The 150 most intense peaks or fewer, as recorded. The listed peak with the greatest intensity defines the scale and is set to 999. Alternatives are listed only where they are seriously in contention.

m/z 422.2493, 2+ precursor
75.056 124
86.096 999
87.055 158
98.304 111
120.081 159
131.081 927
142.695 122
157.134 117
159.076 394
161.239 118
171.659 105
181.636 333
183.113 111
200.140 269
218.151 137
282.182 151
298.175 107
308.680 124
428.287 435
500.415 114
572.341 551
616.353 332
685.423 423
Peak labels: 218.151 y2; 428.287 y4; 572.341 y6; 685.423 y7; 159.076 b2; 200.140 y2-H2O; 131.081 a2; 282.182 int. PLA; 298.175 int. SPL; 86.096 L/I immonium
Top hit: SALGSPLAK [0.98]
Elemental formula: C37H66N10O12 | Calculated monoisotopic mass: 842.4862 Da | Error: -2.5 ppm | Share of listed intensity explained: 68% | Bond coverage: 4 of 8 | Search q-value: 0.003 | Precursor neutral mass: 842.484 Da

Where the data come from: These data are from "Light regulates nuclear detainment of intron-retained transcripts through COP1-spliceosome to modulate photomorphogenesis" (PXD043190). The sample was prepared from Arabidopsis thaliana. Experimental condition: genotype: DCS2 overexpression (YFP tag); treatment: immunoprecipitation bait DCS2 (YFP tag). The enzyme used for digestion was trypsin. Instrument = Orbitrap Fusion; fragmentation = HCD.